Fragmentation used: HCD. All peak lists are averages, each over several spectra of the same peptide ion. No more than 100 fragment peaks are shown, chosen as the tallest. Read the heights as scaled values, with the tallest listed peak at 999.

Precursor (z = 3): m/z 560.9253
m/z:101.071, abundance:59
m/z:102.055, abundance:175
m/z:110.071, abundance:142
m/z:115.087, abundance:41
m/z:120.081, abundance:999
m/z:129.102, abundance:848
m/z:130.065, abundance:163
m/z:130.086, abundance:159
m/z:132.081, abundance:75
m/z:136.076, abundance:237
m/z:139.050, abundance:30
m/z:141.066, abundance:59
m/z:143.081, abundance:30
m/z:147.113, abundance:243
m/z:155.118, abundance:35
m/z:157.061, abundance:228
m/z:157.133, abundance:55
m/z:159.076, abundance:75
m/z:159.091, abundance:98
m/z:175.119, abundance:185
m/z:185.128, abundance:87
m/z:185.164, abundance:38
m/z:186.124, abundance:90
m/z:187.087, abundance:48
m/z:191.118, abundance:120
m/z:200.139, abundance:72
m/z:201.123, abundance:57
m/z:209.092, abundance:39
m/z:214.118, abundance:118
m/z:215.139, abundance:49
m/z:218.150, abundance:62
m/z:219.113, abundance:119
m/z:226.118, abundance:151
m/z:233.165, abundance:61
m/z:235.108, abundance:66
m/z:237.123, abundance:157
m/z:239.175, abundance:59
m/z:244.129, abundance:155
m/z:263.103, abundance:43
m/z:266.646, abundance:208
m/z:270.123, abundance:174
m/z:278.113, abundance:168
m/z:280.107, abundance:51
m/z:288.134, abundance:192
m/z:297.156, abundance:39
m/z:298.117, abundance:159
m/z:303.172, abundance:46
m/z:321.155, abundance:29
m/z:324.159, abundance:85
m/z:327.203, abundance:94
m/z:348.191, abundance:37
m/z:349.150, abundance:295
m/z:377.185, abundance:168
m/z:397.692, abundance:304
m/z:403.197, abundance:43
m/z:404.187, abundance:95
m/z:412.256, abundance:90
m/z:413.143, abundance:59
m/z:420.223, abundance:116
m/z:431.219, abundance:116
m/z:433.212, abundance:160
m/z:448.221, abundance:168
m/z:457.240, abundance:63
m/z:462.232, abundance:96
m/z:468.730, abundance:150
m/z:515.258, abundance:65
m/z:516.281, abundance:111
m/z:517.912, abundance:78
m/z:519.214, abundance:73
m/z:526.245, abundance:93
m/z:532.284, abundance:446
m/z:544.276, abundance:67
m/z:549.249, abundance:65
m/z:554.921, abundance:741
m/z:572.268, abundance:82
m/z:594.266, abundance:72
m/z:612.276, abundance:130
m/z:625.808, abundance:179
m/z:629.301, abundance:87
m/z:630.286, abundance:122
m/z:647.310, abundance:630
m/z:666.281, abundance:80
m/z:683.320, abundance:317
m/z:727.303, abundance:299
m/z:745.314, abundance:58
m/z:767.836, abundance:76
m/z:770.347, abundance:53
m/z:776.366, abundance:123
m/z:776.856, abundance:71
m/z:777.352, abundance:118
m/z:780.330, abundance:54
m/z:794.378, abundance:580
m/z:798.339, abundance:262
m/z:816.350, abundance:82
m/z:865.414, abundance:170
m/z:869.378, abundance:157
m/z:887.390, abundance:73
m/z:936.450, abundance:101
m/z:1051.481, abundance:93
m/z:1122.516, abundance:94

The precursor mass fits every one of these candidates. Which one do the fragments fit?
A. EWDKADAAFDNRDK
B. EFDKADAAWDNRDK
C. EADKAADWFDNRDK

Answer: A

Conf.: 0.99
Annotated peaks: 147.11 -> y1, 532.28 -> y4, 266.65 -> y4^2, 647.31 -> y5, 324.16 -> y5^2, 794.38 -> y6, 397.69 -> y6^2, 865.41 -> y7, 433.21 -> y7^2, 936.45 -> y8, 468.73 -> y8^2, 1051.48 -> y9, 526.25 -> y9^2, 1122.52 -> y10, 625.81 -> y11^2, 683.32 -> y12^2, 776.37 -> y13^2, 517.91 -> y13^3, 630.29 -> b5, 745.31 -> b6, 816.35 -> b7, 887.39 -> b8, 767.84 -> b13^2, 129.10 -> y1-18, 130.09 -> y1-17, 244.13 -> y2-18, 515.26 -> y4-17, 629.30 -> y5-18, 777.35 -> y6-17, 298.12 -> b2-18, 413.14 -> b3-18, 612.28 -> b5-18, 727.30 -> b6-18, 798.34 -> b7-18, 869.38 -> b8-18, 102.06 -> a1, 288.13 -> a2, 554.92 -> precursor-18^3, 115.09 -> internal AA-28, 143.08 -> internal AA, 191.12 -> internal AF-28, 200.14 -> internal KA, 219.11 -> internal AF, 235.11 -> internal FD-28, 263.10 -> internal FD, 120.08 -> imm. F, 159.09 -> imm. W, 776.86 -> y13^2 isotope